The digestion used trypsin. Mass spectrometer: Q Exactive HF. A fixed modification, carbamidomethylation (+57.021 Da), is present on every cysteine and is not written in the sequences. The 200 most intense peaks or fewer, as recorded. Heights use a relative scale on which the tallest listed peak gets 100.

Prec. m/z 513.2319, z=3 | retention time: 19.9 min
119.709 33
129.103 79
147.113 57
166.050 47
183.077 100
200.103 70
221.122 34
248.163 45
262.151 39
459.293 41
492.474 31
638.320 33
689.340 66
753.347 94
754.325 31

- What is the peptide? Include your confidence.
  AQEDNNLDDM(ox)KTK
Confidence in the match: near certain

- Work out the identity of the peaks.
  y1-18: 129.103
y1: 147.113
b2-17: 183.077
b2: 200.103
y2: 248.163
y4^2: 262.151
y4-64: 459.293
y5: 638.320
y6: 753.347

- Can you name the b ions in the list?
  b2.

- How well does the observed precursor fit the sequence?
  The theoretical m/z is 513.2315, which gives an error of +0.8 ppm.

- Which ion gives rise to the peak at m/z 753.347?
  Assignment for m/z 753.347: y6, i.e. the last 6 residues (DDMKTK), charge 1+.